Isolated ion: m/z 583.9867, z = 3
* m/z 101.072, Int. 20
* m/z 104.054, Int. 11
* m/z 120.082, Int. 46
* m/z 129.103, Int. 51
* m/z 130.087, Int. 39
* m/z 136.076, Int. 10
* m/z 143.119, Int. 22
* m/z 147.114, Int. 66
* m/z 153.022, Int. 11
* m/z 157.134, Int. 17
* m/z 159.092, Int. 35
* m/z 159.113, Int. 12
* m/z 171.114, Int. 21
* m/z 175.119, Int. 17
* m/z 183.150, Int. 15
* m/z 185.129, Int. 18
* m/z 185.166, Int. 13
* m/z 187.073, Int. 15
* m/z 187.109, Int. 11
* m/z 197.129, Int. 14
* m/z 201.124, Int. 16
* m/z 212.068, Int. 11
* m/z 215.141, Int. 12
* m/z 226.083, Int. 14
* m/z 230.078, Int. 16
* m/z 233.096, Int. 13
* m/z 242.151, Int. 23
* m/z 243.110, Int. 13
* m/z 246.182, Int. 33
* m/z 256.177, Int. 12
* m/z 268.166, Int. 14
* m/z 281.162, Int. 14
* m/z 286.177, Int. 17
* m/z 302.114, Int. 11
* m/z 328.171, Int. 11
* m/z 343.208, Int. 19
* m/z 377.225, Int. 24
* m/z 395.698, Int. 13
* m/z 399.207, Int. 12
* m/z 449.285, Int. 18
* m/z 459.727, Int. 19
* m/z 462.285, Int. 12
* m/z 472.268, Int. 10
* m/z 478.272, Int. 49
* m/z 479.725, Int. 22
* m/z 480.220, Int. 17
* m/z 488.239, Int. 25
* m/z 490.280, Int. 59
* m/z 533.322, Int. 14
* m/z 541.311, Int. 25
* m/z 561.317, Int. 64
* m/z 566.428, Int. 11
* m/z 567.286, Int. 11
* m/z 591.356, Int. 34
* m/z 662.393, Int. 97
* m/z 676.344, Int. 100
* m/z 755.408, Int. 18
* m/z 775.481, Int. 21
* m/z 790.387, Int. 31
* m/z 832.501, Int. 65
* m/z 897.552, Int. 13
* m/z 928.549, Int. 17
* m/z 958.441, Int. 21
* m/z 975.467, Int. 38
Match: RVSFADNQGLALTMVK [near certain]
Modified residues: none; Mass error: +8.0 ppm; Cleavages seen: 14 of 15; From protein: Protein phosphatase 1 regulatory subunit 3B (PPP1R3B, Q86XI6); Location: 62-77; Protein's organism: Homo sapiens; Neutral mass: 1748.938 Da; Residues the ladder does not order: R1-V2
Peak annotations:
* m/z 101.072, Int. 20 <imm. Q>
* m/z 104.054, Int. 11 <imm. M>
* m/z 120.082, Int. 46 <imm. F>
* m/z 129.103, Int. 51 <y1-H2O>
* m/z 130.087, Int. 39 <y1-NH3>
* m/z 136.076, Int. 10 <n/a>
* m/z 143.119, Int. 22 <internal GL-CO>
* m/z 147.114, Int. 66 <y1>
* m/z 153.022, Int. 11 <n/a>
* m/z 157.134, Int. 17 <internal LA-CO>
* m/z 159.092, Int. 35 <n/a>
* m/z 159.113, Int. 12 <internal VS-CO>
* m/z 171.114, Int. 21 <internal GL>
* m/z 175.119, Int. 17 <n/a>
* m/z 183.150, Int. 15 <n/a>
* m/z 185.129, Int. 18 <internal LA>
* m/z 185.166, Int. 13 <n/a>
* m/z 187.073, Int. 15 <internal AD>
* m/z 187.109, Int. 11 <internal VS>
* m/z 197.129, Int. 14 <internal LT-H2O>
* m/z 201.124, Int. 16 <n/a>
* m/z 212.068, Int. 11 <n/a>
* m/z 215.141, Int. 12 <internal LT>
* m/z 226.083, Int. 14 <n/a>
* m/z 230.078, Int. 16 <internal DN>
* m/z 233.096, Int. 13 <internal TM>
* m/z 242.151, Int. 23 <internal GLA>
* m/z 243.110, Int. 13 <internal NQ>
* m/z 246.182, Int. 33 <y2>
* m/z 256.177, Int. 12 <b2>
* m/z 268.166, Int. 14 <internal ALT-H2O>
* m/z 281.162, Int. 14 <b5^2>
* m/z 286.177, Int. 17 <internal ALT>
* m/z 302.114, Int. 11 <n/a>
* m/z 328.171, Int. 11 <n/a>
* m/z 343.208, Int. 19 <b3>
* m/z 377.225, Int. 24 <y3>
* m/z 395.698, Int. 13 <b7^2>
* m/z 399.207, Int. 12 <n/a>
* m/z 449.285, Int. 18 <n/a>
* m/z 459.727, Int. 19 <b8^2>
* m/z 462.285, Int. 12 <a4>
* m/z 472.268, Int. 10 <b4-H2O>
* m/z 478.272, Int. 49 <y4>
* m/z 479.725, Int. 22 <b9-NH3^2>
* m/z 480.220, Int. 17 <n/a>
* m/z 488.239, Int. 25 <b9^2>
* m/z 490.280, Int. 59 <b4>
* m/z 533.322, Int. 14 <a5>
* m/z 541.311, Int. 25 <n/a>
* m/z 561.317, Int. 64 <b5>
* m/z 566.428, Int. 11 <n/a>
* m/z 567.286, Int. 11 <n/a>
* m/z 591.356, Int. 34 <y5>
* m/z 662.393, Int. 97 <y6>
* m/z 676.344, Int. 100 <b6>
* m/z 755.408, Int. 18 <n/a>
* m/z 775.481, Int. 21 <y7>
* m/z 790.387, Int. 31 <b7>
* m/z 832.501, Int. 65 <y8>
* m/z 897.552, Int. 13 <n/a>
* m/z 928.549, Int. 17 <n/a>
* m/z 958.441, Int. 21 <b9-NH3>
* m/z 975.467, Int. 38 <b9>

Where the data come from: Derived from Homo sapiens. Conditions of this sample: method: Q Exactive, LC-MS/MS. The proteins were cleaved with trypsin. Fragmentation technique: HCD.